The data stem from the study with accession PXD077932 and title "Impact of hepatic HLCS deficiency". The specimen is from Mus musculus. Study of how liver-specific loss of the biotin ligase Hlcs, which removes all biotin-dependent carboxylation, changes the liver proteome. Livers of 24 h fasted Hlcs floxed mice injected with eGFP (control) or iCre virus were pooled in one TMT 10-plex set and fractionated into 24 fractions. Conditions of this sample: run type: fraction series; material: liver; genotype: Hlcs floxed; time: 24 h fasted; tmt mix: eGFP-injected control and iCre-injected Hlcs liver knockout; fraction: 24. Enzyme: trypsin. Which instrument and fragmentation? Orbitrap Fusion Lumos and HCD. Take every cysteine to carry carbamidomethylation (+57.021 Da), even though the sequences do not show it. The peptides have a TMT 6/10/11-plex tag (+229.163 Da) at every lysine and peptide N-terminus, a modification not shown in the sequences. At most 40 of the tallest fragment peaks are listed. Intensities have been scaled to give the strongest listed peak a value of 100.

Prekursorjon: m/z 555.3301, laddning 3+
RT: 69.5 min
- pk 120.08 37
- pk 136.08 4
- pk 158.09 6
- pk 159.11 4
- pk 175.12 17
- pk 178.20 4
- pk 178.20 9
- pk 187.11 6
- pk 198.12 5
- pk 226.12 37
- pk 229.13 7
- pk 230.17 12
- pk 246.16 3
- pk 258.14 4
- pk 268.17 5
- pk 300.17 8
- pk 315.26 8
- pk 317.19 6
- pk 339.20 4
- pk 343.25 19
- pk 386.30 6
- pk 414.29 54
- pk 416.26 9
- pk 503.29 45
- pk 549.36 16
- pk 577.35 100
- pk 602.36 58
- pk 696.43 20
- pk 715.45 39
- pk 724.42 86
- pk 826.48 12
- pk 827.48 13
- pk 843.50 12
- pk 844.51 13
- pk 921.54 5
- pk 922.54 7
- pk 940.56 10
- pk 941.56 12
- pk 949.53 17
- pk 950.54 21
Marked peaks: y1 +R (175.12) | y2 +A (246.16) | y3 +A (317.19) | y4 +V (416.26) | y5 +S (503.29) | y6 +V (602.36) | y7 +I (715.45) | y8 +Q (843.50) | y9 +P (940.56) | b1 +I (343.25) | b2 +A (414.29) | b3 +Y (577.35) | b4 +F (724.42) | b6 +PQ (949.53) | y1-NH3 (158.09) | y2-NH3 (229.13) | y3-NH3 (300.17) | y8-NH3 (826.48) | y9-H2O (922.54) | a1 (315.26) | a2 (386.30) | a3 (549.36) | a4 (696.43) | a6 (921.54) | int VS-CO (159.11) | int VS (187.11) | int PQ-CO (198.12) | int PQ (226.12) | int SVA (258.14) | int PQI (339.20) | immonium F (120.08) | immonium Y (136.08) | cleaved tag (230.17)
Top hit: IAYFPQIVSVAAR
Assignment confidence: firm
Lower-ranked matches: none
Modified residues: only the fixed ones | Elemental formula: C76[13C]4H127N18[15N]O19 | Calculated monoisotopic mass: 1662.9660 Da | Explained intensity: 90% | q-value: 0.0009 | Source protein: Isochorismatase domain-containing protein 2A (Isoc2a, P85094) | Location: 31-43 | Species: Mus musculus | Termini: one end was not made by the enzyme | Stretches of unproven order: none